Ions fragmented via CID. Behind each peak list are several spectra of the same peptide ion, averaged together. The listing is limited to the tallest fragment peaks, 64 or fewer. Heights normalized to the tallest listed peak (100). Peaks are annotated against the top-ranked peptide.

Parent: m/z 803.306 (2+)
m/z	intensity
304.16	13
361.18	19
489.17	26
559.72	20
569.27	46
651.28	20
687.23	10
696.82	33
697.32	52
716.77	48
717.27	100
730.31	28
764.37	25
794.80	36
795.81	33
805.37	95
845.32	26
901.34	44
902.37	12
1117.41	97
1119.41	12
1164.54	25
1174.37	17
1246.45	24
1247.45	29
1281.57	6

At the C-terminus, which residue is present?
R, that is, arginine.

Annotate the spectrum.
361.18 y3 | 489.17 b3 | 569.27 y5 | 687.23 b5-H2O | 716.77 y12^2+ | 901.34 y8 | 1117.41 y10 | 1174.37 b9 | 1246.45 y11 | 1247.45 y11 iso1

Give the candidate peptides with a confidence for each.
[+42.0106]-MWESEGDC[+57.0215]HAGER
Conf.: very high
Alternative assignments: none found